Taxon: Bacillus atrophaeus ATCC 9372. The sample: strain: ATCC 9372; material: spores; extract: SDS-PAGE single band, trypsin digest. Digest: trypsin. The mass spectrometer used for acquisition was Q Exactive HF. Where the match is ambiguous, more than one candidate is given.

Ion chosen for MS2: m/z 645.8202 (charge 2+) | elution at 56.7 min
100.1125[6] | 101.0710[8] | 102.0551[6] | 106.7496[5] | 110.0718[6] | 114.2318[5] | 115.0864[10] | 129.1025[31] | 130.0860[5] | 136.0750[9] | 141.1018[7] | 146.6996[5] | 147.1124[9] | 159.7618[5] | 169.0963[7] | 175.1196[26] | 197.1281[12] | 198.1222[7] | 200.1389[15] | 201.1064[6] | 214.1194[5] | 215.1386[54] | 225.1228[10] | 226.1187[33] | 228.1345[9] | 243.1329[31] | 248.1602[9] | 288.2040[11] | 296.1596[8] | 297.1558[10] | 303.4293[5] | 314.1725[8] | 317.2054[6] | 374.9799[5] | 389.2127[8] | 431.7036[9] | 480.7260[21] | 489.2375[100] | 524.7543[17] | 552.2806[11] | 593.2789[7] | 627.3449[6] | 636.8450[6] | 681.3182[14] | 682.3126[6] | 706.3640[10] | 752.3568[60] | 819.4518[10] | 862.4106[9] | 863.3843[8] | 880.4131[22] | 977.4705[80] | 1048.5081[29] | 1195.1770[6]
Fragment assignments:
- y1, 175.12
- y3, 389.21
- y4, 552.28
- y5, 681.32
- y6, 752.36
- y7, 880.41
- y8, 977.47
- y8++, 489.24
- y9, 1048.51
- y9++, 524.75
- b2, 243.13
- b3, 314.17
- y7-H2O, 862.41
- y7-NH3, 863.38
- y7-H2O++, 431.70
- y8-NH3++, 480.73
- b2-H2O, 225.12
- b3-H2O, 296.16
- a1, 102.06
- a2, 215.14
- internal AP-CO, 141.10
- internal AP, 169.10
- internal PQ-CO, 198.12
- internal PQ, 226.12
- internal APQ, 297.16
- Imm-Q, 101.07
- Imm-Y, 136.08
Proposed sequence: EIAPQAEYVDR
Conf.: almost certain, 99%
Alternatives: n/a
Mods: none
Elemental formula: C56H87N15O20
Calculated monoisotopic mass: 1289.6252 Da
Mass error: +0.5 ppm
Organism: Bacillus atrophaeus